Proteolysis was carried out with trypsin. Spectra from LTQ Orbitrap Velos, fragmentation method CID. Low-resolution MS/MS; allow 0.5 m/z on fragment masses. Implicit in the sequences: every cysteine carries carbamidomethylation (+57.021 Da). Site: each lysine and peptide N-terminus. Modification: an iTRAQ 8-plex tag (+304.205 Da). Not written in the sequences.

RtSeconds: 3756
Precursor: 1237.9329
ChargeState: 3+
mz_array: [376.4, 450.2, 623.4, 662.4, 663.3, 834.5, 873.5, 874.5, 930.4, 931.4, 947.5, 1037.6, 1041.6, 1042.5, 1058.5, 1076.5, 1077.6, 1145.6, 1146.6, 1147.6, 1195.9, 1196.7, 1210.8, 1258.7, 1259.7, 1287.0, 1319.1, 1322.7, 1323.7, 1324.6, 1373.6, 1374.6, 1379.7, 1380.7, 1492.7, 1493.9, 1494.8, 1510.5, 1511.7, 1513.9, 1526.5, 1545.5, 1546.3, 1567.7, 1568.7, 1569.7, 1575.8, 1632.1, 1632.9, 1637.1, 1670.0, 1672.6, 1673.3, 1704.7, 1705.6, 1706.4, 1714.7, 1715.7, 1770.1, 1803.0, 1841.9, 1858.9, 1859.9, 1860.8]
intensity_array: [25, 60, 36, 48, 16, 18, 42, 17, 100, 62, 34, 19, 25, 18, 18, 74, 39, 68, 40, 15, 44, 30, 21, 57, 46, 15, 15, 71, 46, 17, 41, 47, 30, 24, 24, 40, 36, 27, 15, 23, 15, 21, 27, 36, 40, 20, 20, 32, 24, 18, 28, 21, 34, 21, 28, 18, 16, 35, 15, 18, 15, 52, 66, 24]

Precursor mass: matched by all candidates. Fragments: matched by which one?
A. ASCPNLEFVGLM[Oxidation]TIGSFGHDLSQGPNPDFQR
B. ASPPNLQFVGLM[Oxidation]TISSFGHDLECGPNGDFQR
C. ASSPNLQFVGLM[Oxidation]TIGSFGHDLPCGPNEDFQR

A. The b and y ion matches total 24 for A, 9 for B and 6 for C.

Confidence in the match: firm
Fragment matches: b1 (376.4), y3 (450.2), b3 (623.4), y5 (662.4), y5 M+1 (663.3), b5 (834.5), y7 (873.5), y7 M+1 (874.5), y8 (930.4), y8 M+1 (931.4), b6 (947.5), y9-NH3 (1041.6), y9-NH3 M+1 (1042.5), y9 (1058.5), b7 (1076.5), b7 M+1 (1077.6), y10 (1145.6), y10 M+1 (1146.6), y22++ (1195.9), y11 (1258.7), y11 M+1 (1259.7), b9 (1322.7), b9 M+1 (1323.7), y12 (1373.6), b10 (1379.7), b10 M+1 (1380.7), b11 or y13-H2O (1492.7), y28++ (1545.5), y14 (1567.7), y14 M+1 (1568.7), b28++ (1632.1), b29++ (1705.6), y15 (1714.7), y17-NH3 (1841.9), y17 (1858.9), y17 M+1 (1859.9)